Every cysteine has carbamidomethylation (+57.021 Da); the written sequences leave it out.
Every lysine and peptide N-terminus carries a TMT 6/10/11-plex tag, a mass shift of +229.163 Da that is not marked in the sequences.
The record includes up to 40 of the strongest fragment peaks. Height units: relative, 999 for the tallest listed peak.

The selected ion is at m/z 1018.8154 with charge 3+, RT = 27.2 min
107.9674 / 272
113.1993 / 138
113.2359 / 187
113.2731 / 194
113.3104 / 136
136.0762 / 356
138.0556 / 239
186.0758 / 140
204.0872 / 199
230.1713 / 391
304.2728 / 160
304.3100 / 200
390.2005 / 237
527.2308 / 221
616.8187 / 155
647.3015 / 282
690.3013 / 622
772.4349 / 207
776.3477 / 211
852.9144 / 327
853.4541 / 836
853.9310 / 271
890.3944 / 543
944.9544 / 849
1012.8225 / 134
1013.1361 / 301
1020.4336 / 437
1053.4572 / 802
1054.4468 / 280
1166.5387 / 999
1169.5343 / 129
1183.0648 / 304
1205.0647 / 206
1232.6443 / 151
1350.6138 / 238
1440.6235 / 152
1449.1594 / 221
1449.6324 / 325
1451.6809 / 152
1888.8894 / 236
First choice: CQEENYLPSPCQSGQKPCGSGGR
Assignment confidence: 90%
Modifications: only the fixed ones
Elemental formula: C119[13C]8H202N36[15N]2O43S3
Matched intensity: 57%
Bond coverage: 9 of 22
Neutral mass: 3053.424 Da
Residues whose order the peaks leave open: Q2-E3, P8-S9, P10-S13, G14-K16, P17-R23
What each peak is: 690.3013 (y7) | 1232.6443 (y10) | 616.8187 (y10^2) | 852.9144 (y14^2) | 1888.8894 (y16) | 944.9544 (y16^2) | 390.2005 (b1) | 647.3015 (b3) | 776.3477 (b4) | 890.3944 (b5) | 1053.4572 (b6) | 1166.5387 (b7) | 1350.6138 (b9) | 1183.0648 (b16^2) | 1012.8225 (p-H2O^3) | 1013.1361 (p-NH3^3) | 136.0762 (Imm-Y) | 230.1713 (tag ion)

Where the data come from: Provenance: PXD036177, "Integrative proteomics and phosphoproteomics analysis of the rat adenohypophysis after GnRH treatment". Organism: Rattus norvegicus. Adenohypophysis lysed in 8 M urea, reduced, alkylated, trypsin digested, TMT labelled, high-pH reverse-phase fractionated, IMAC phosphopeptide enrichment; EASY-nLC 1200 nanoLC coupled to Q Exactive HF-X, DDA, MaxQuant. The sample: material: adenohypophysis; multiplexed conditions: negative control and GnRH (gonadorelin) treated. The digesting enzyme was trypsin. Spectra were acquired by HCD fragmentation.